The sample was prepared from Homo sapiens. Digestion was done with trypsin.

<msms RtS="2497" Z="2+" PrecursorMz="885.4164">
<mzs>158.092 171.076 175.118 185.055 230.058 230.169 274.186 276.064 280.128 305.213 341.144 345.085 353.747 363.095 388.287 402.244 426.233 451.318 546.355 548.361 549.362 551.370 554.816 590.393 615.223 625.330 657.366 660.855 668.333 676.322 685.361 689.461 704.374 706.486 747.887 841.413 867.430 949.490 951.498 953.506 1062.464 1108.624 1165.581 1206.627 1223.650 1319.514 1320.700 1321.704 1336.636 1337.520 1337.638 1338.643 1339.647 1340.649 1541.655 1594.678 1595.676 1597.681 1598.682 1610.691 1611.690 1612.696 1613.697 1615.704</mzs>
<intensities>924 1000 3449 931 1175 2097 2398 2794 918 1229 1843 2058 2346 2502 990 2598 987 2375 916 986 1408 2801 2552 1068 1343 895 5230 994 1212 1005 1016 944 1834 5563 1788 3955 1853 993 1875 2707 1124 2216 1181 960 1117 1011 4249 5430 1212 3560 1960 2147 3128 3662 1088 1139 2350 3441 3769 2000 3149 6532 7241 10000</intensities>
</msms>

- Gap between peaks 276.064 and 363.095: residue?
  Between the peaks lies a gap of 87.031, matching serine (S), for which the residue mass is 87.032.

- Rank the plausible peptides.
  1. C(+57.02)DSSPDSAEDVRK(+304.21), probability 99%

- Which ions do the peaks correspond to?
  y3 706.486, y9 M+1 1321.704, y9 1320.700, b2 276.064, y7 2+ 554.816, b3 363.095, y1 451.318, y7 1108.624, b3-H2O 345.085, y10 2+ 704.374, y11 2+ 747.887, internal-PDSAED 615.223, whole tag 305.213, y8 1223.650, y2-NH3 590.393, b12 1319.514, y9 2+ 660.855, y8-NH3 1206.627, y3-NH3 689.461

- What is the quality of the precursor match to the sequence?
  Error in ppm: -2.3 (calculated m/z 885.4184).

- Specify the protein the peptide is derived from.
  Alpha-2-HS-glycoprotein (AHSG, P02765), residues 132 to 144 (other genes whose proteins hold it: 1).

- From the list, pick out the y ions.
  y1, y3, y7, y8, y9, y10 and y11.